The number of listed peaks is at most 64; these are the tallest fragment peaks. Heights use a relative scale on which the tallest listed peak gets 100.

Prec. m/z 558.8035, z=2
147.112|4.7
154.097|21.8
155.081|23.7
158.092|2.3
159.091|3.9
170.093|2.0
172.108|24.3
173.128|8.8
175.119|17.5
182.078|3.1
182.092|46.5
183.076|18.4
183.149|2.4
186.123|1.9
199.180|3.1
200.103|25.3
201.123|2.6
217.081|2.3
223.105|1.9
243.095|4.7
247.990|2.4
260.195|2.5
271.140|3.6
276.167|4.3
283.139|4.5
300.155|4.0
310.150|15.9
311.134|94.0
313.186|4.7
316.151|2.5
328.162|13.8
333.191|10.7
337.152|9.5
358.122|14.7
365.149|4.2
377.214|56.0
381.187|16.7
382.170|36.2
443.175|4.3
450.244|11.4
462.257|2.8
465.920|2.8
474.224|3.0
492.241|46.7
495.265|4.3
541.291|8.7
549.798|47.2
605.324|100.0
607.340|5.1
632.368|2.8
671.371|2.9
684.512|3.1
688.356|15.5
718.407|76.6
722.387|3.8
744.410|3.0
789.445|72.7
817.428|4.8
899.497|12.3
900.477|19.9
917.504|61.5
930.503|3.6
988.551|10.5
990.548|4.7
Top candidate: QAQALLDTTR - near certain
Modifications: none | Molecular formula: C46H81N15O17 | Precursor error: -0.9 ppm | Share of listed intensity explained: 78% | Cleavages seen: 8 of 9 | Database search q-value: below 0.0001 | Source protein: Lipoprotein ABC transporter permease (B9G79_03545, A0A1Z3N5F9) | Residues: 206-215 | Neutral mass: 1115.592 Da | Order not shown by the fragments: Q1-A2
Marked peaks: 175.119 is y1+; 276.167 is y2+; 377.214 is y3+; 492.241 is y4+; 605.324 is y5+; 718.407 is y6+; 789.445 is y7+; 917.504 is y8+; 200.103 is b2+; 328.162 is b3+; 158.092 is y1-NH3+; 899.497 is y8-H2O+; 900.477 is y8-NH3+; 182.092 is b2-H2O+; 183.076 is b2-NH3+; 310.150 is b3-H2O+; 311.134 is b3-NH3+; 381.187 is b4-H2O+; 382.170 is b4-NH3+; 722.387 is b7-H2O+; 172.108 is a2+; 549.798 is p-H2O++; 217.081 is int. DT; 271.140 is int. AQA; 313.186 is int. QAL

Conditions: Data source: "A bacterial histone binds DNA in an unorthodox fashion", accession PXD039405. Conditions of this sample: organism: Bdellovibrio bacteriovorus; material: cells; extract: whole cell extract; method: Q Exactive, HCD, 120 min gradient. Protein digestion was performed with trypsin. For these spectra the fragmentation method was HCD.